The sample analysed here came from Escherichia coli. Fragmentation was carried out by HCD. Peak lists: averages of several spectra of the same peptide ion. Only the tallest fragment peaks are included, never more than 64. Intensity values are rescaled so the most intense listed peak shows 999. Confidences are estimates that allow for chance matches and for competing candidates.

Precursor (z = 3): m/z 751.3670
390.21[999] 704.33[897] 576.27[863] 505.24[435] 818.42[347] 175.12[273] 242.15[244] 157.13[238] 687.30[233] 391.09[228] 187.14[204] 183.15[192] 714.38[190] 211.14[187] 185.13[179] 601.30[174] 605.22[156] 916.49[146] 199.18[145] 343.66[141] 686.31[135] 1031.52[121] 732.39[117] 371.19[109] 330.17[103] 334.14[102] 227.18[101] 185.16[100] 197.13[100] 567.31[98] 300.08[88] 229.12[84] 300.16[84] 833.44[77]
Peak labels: 175.12 (y_1 +R), 390.21 (y_4 +GGT), 505.24 (y_5 +D), 576.27 (y_6 +A), 704.33 (y_7 +Q), 916.49 (y_9 +VL), 1031.52 (y_10 +D), 185.13 (b_2 +AL), 242.15 (b_3 +G), 371.19 (b_4 +E), 732.39 (b_7 +FTI), 833.44 (b_8 +T), 687.30 (y_7-NH3), 343.66 (y_7-H2O++), 601.30 (b_6-H2O), 714.38 (b_7-H2O), 157.13 (a_2), 229.12 (internal LD), 300.16 (internal LGE), 330.17 (internal TLD), 334.14 (internal GEF), 391.09 (internal DC[+57.0215]D)
Proposed peptide: ALGEFTITLDC[+57.0215]DVLQADGGTR, probability 99%
Calculated monoisotopic mass: 2251.0791 Da
Residues whose order the peaks leave open: A1-L2, F5-I7, L9-C11, V13-L14, G18-T20